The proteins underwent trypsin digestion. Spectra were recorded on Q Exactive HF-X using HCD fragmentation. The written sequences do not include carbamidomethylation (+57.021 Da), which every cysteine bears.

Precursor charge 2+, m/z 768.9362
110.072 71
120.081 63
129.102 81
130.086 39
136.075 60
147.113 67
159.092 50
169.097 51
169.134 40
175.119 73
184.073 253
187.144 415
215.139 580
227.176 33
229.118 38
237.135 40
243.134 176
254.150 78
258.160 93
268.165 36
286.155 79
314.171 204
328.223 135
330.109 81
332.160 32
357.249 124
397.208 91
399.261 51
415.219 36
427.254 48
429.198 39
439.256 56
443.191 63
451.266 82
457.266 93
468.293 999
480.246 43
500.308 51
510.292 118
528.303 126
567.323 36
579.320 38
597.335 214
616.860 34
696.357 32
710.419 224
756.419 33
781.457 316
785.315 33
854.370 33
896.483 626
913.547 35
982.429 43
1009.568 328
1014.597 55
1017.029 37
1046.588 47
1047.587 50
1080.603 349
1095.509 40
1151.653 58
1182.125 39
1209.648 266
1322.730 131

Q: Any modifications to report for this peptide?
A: No modification to report.

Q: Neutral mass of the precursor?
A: In daltons, 1535.858, from (m/z − 1.00728) × 2.

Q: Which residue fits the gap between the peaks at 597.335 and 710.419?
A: The separation is 113.084, consistent with leucine or isoleucine (L/I) at residue mass 113.084.

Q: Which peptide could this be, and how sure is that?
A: TLLEAIDAIEPPVR
Reliability: 99%

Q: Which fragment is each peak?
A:
- y1, 175.12
- y4, 468.29
- y5, 597.34
- y6, 710.42
- y7, 781.46
- y8, 896.48
- y9, 1009.57
- y10, 1080.60
- y11, 1209.65
- y12, 1322.73
- b2, 215.14
- b3, 328.22
- b4, 457.27
- b5, 528.30
- b7, 756.42
- y4-NH3, 451.27
- y5-H2O, 579.32
- b4-H2O, 439.26
- b5-H2O, 510.29
- a2, 187.14
- a5, 500.31
- int(LL), 227.18
- int(ID), 229.12
- int(LE), 243.13
- int(LEA), 314.17
- int(LLEA), 427.25
- int(EAID), 429.20

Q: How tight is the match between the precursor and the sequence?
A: Since the calculated m/z is 768.9352, the error works out to +1.3 ppm.

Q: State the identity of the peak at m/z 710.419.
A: m/z 710.419 = y6; the last 6 residues (IEPPVR), charge 1+.

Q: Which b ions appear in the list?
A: b2, b3, b4, b5 and b7.

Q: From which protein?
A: Translation elongation factor 1a (A0A0F7SHI4), residues 282 to 295 (other genes whose proteins hold it: 2).